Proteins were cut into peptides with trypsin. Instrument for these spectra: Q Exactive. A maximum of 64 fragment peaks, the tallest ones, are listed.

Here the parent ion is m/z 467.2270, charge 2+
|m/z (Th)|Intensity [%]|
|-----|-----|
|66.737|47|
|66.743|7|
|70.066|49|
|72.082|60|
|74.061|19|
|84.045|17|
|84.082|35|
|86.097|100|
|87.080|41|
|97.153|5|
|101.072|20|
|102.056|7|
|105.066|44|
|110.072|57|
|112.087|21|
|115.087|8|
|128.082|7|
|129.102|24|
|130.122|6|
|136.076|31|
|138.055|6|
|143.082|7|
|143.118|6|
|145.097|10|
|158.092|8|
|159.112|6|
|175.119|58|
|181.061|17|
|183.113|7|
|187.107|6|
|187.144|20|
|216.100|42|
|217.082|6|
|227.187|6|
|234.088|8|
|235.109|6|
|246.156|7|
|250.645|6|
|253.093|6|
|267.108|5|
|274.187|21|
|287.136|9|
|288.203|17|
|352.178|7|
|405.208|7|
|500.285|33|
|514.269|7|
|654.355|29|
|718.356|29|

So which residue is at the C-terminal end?
R = arginine.

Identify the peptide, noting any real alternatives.
SQAM(ox)PEVR [almost certain]

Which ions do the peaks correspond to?
70.066 [Imm-P], 72.082 [Imm-V], 84.045 [Imm-E-H2O], 101.072 [Imm-Q], 102.056 [Imm-E], 112.087 [Imm-R-NH3], 158.092 [y_1-NH3], 175.119 [y_1], 216.100 [b_2], 250.645 [y_4(2+)], 274.187 [y_2], 287.136 [b_3], 500.285 [y_4], 654.355 [y_6-CH4SO], 718.356 [y_6]

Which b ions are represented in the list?
b2 and b3.